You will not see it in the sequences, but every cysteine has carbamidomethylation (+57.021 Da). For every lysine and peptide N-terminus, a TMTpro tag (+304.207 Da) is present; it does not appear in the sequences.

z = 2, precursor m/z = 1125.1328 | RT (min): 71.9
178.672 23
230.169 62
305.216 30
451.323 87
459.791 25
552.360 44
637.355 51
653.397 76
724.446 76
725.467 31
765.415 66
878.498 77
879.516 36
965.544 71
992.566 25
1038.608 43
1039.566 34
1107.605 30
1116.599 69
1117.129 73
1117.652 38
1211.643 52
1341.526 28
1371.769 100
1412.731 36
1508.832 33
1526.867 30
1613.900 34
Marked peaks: 451.323 y1 +K; 552.360 y2 +T; 653.397 y3 +T; 724.446 y4 +A; 1038.608 y7 +NSI; 1371.769 y10 +SFV; 637.355 b3 +GFQ; 765.415 b4 +Q; 878.498 b5 +I; 965.544 b6 +S; 1211.643 b8 +FV; 1412.731 b10 +NS; 1116.599 p-NH3 2+
Candidate sequences:
- GFQQISFVNSIATTK 0.99
Modified residues: only the fixed ones | Molecular formula: C90[13C]14H167N21[15N]4O29 | Monoisotopic mass: 2248.2713 Da | Precursor error: -9.0 ppm | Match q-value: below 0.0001 | Neutral mass: 2248.251 Da | Order taken from the database: G1-Q3, F7-V8, N9-S10

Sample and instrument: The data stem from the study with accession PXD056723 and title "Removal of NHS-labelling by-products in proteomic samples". The study covers Homo sapiens and Bos taurus. Recorded for this sample: strain: Expi293; material: cell line tryptic peptides; treatment: Tris quench. Peptides were produced with trypsin as the protease. The mass spectrometer used was Orbitrap Ascend, with HCD as the fragmentation method.